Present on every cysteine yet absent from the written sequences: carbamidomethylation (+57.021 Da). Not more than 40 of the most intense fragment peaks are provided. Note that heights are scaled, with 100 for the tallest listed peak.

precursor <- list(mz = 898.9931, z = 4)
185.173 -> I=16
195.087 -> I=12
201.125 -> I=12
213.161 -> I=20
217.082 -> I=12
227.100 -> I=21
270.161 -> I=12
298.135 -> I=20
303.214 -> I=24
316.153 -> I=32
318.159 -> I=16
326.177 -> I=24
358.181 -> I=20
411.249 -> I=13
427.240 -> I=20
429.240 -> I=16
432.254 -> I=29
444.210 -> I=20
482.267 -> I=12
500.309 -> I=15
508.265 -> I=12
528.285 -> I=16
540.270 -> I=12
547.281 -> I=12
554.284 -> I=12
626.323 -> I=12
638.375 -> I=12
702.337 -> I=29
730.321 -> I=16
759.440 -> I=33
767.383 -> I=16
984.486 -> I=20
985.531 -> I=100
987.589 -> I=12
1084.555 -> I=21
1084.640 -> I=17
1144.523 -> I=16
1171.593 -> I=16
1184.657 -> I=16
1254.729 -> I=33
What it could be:
* IVTDVQISIGLMHAGYPIM(ox)GLLAVVPEVIDEKR (uncertain, 50%)
* IVTDVQISIGLM(ox)HAGYPIMGLLAVVPEVIDEKR (uncertain, 40%)
The site of the modification is ambiguous.
Protein: Peptidase M60 domain-containing protein (A0A5F9CVN8)
Protein's organism: Oryctolagus cuniculus
Neutral mass: 3591.943 Da
Marked peaks for the first candidate: 213.16 -> b2 | 303.21 -> y2 | 316.15 -> internal VTD | 358.18 -> internal PIM(ox) | 429.24 -> b4 | 432.25 -> y3 | 444.21 -> internal TDVQ | 528.29 -> internal PIM(ox)GL | 547.28 -> y4 | 554.28 -> internal PEVID | 759.44 -> y6 | 985.53 -> y8 | 1254.73 -> y11

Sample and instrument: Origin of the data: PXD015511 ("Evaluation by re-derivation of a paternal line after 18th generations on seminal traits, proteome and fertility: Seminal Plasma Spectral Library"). In terms of species, the sample is from Oryctolagus cuniculus. The peptides come from proteins digested with trypsin. Source instrument: TripleTOF 5600.